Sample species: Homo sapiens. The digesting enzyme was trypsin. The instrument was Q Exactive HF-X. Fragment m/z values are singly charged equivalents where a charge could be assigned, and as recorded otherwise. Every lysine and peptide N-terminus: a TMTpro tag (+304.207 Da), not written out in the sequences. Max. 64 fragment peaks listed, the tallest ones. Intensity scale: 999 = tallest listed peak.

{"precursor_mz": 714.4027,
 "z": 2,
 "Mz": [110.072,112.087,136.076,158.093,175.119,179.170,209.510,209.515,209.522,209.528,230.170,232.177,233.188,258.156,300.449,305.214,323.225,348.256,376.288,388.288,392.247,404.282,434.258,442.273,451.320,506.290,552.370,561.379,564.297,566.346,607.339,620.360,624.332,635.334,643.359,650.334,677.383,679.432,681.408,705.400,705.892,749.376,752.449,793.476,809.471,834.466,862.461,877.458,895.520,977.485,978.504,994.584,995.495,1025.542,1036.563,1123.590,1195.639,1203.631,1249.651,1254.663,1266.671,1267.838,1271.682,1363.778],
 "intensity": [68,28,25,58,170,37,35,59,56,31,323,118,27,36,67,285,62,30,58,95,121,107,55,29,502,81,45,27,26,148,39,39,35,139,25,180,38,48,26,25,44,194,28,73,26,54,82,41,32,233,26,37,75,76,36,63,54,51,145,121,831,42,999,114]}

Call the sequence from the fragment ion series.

The precursor ion (m/z 714.4027, charge 2+) has a neutral mass of 1426.791 Da.

y ladder, read from the C-terminal end, beginning with water plus a proton (19.018):
y1 451.320: +432.302 = K(+304.21)
y2 566.346: +115.026 = D
y3 679.432: +113.086 = L/I
y4 793.476: +114.044 = N
y6 1036.563: +243.087 = a gap that may be D + Q, or E + N, or G + W (this step gives no order)
The last y ion falls 391.24 short of MH+, which corresponds to S with the terminal +304.21

Beginning at a proton (1.007), read the b ions from the N-terminus:
b1 392.247: +391.240 = S with the terminal +304.21
b2 506.290: +114.043 = N
b3 635.334: +129.044 = E
b4 749.376: +114.042 = N
b5 862.461: +113.085 = L/I
b6 977.485: +115.024 = D
Difference between MH+ less water and the last b ion: 432.30 = K(+304.21)

The spectrum is assigned to SNENLDK, calculated mass 1426.791 Da. Caveat: nothing in these steps tells L from I.

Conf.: almost certain
Interpreted peaks:
451.320  y1
566.346  y2
679.432  y3
793.476  y4
1036.563  y6
392.247  b1
506.290  b2
635.334  b3
749.376  b4
862.461  b5
977.485  b6
607.339  a3
834.466  a5
705.400  p-18^2
705.892  p-17^2
305.214  cleaved tag